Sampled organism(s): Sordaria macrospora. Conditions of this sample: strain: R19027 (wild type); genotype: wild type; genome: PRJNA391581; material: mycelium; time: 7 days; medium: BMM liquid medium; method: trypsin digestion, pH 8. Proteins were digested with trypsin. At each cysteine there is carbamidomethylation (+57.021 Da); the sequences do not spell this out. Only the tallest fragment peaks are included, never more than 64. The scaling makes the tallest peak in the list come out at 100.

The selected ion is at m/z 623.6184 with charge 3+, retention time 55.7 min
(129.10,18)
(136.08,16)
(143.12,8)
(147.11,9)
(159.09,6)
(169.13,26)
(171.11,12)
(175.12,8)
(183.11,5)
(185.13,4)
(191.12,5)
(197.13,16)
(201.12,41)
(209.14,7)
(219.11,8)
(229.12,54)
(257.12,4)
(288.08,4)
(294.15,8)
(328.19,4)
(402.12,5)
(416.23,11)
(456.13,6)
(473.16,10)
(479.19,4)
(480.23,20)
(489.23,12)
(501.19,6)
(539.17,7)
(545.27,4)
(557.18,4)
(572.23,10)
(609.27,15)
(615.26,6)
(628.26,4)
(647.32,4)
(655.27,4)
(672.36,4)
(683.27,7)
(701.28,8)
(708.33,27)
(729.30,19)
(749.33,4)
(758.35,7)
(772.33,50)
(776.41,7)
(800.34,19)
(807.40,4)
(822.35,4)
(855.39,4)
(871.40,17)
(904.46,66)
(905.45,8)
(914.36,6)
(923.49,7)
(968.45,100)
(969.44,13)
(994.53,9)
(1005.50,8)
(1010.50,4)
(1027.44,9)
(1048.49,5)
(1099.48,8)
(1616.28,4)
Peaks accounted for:
129.10,y1-H2O+
136.08,immonium Y
147.11,y1+
159.09,immonium W
169.13,int(PV-CO)
197.13,int(PV)
201.12,a2+
229.12,b2+
288.08,int(N[+0.9840]GD)
294.15,y2+
328.19,b3+
402.12,int(N[+0.9840]GDN)
416.23,y3-CH4SO+
479.19,int(YEW)
480.23,y3+
489.23,int(PVYE)
545.27,y4-CH4SO+
609.27,y4+
615.26,b6+
708.33,y5-CH4SO+
729.30,b7+
772.33,y5+
800.34,b8+
807.40,y6-CH4SO+
822.35,int(PVYEWM[+15.9949])
871.40,y6+
904.46,y7-CH4SO+
968.45,y7+
1005.50,y8-CH4SO+
Peptide matches: {"VEVN[+0.9840]GDNATPVYEWM[+15.9949]K": "probable"}
PTMs: deamidation on N4 and oxidation on M15
Formula: C82H121N19O29S
Mass error: +1.9 ppm
Matched intensity: 72%
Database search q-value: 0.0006
From protein: Glutathione peroxidase (SMACR_06594, A0A8S8ZXK0)
Position in protein: 159-174
Organism: Sordaria macrospora
Order not fixed by the main ion series: V1-E2, N4-D6